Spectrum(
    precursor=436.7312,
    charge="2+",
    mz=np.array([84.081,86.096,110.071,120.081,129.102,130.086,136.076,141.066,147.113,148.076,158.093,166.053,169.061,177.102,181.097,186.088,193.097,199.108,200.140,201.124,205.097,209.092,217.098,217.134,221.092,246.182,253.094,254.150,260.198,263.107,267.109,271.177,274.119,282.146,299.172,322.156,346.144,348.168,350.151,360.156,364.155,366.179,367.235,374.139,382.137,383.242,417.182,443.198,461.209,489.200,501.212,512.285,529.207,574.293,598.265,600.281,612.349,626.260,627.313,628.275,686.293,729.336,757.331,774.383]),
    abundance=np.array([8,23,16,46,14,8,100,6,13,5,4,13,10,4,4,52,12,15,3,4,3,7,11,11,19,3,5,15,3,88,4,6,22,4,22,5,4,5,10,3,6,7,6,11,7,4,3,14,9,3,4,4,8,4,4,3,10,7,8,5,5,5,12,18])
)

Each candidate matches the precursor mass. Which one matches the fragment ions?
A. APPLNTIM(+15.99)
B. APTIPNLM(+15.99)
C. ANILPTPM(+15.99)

Candidate C, ANILPTPM(+15.99).

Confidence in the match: high
Peak annotations: 263.107 y2, 186.088 b2, 86.096 immonium L/I, 299.172 b3, 199.108 y2-CH4SO, 443.198 y4-H2O, 166.053 y1, 169.061 b2-NH3, 461.209 y4, 271.177 a3, 364.155 y3, 346.144 y3-H2O, 282.146 b3-NH3, 158.093 a2, 574.293 y5